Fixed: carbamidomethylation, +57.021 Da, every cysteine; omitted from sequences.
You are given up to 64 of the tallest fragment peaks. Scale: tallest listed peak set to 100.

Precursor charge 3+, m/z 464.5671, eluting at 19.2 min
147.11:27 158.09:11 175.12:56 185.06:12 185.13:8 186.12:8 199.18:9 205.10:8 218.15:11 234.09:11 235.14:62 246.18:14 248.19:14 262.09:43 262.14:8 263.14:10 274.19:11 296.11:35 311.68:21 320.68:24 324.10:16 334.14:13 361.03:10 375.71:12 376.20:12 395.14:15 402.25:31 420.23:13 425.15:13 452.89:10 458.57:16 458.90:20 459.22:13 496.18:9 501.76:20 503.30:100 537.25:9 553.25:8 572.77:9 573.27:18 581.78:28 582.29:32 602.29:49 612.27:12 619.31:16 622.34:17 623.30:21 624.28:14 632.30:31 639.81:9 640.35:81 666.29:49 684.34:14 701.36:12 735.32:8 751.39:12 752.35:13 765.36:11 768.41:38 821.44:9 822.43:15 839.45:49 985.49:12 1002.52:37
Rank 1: KTCYAQHTQVR (0.99)
PTMs: only the fixed ones
Share of listed intensity explained: 66%
Bonds covered: 10 of 10
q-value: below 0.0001
Species: Bombyx mori
Neutral mass: 1390.679 Da
Order not fixed by the main ion series: none
Annotation: 158.09 is y1-17, 175.12 is y1, 234.09 is internal TC-28, 262.09 is internal TC, 274.19 is y2, 296.11 is internal CY-28, 311.68 is y5-18^2, 320.68 is y5^2, 324.10 is internal CY, 375.71 is y6-18^2, 395.14 is internal CYA, 402.25 is y3, 420.23 is y7^2, 425.15 is internal TCY, 458.57 is precursor-18^3, 458.90 is precursor-17^3, 496.18 is internal TCYA, 501.76 is y8^2, 503.30 is y4, 553.25 is b4, 572.77 is y9-18^2, 573.27 is y9-17^2, 581.78 is y9^2, 622.34 is y5-18, 623.30 is y10-18^2, 624.28 is b5, 632.30 is y10^2, 640.35 is y5, 735.32 is b6-17, 751.39 is y6-17, 752.35 is b6, 768.41 is y6, 821.44 is y7-18, 822.43 is y7-17, 839.45 is y7, 985.49 is y8-17, 1002.52 is y8

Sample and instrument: Organism: Bombyx mori. Sample details: material: whole animal; time: pupa, day 3 post-pupation; stage: pupa. Proteins were cut into peptides with trypsin. Mass spectrometer: Orbitrap Exploris 480. Fragmentation method: HCD.